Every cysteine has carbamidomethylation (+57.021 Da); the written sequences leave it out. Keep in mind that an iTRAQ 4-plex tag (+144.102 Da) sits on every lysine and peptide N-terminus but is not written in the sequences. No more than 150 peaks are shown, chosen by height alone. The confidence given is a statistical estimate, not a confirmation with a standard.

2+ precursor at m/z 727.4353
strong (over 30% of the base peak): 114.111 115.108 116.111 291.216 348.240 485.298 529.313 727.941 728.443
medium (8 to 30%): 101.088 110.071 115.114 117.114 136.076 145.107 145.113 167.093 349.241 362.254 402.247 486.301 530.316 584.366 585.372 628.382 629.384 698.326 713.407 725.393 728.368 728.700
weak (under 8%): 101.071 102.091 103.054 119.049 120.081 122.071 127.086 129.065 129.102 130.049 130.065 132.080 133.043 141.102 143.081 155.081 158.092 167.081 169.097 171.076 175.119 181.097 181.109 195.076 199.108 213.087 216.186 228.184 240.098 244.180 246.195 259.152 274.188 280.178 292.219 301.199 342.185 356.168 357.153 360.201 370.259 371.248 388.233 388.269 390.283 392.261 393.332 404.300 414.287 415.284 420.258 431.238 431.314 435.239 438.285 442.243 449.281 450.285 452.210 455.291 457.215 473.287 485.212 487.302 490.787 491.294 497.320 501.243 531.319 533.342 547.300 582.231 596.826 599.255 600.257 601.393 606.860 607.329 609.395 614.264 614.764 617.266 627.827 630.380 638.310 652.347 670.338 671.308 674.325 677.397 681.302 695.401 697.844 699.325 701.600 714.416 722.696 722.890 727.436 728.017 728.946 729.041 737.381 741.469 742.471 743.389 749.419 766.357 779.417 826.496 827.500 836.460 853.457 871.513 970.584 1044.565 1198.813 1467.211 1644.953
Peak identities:
immonium H 110.071
reporter ion 114.111
reporter ion 115.108
reporter ion 115.114
reporter ion 116.111
reporter ion 117.114
a(1) 216.186
b(1) 244.180
y(1)-NH3 274.188
y(1) 291.216
y(1) 13C 292.219
y(2) 348.240
y(2) 13C 349.241
b(3) 414.287
y(3) 485.298
y(3) 13C 486.301
y(3) 13C2 487.302
b(4) 529.313
b(4) 13C 530.316
b(4) 13C2 531.319
y(4) 584.366
y(4) 13C 585.372
b(5) 628.382
y(5)-H2O 695.401
y(5) 713.407
y(5) 13C 714.416
prec++ 727.436
b(6) 741.469
b(6) 13C 742.471
y(6) 826.496
y(6) 13C 827.500
Ranked matches: {"VLGDVIEVHGK": 0.99}
Formula: C60[13C]6H112N16[15N]2O18
Theoretical neutral mass: 1452.8544 Da
Error: +1.1 ppm
Matched intensity: 50%
Cleavages seen: 9 of 10
Taxon: Homo sapiens

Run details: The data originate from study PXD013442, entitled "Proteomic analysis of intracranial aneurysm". Origin (species): Homo sapiens. Sample details: material: brain vessel tissue; groups in itraq mix: control and three intracranial aneurysm subgroups (pooled). Digest: trypsin. The spectra come from LTQ Orbitrap, and fragmentation was by HCD.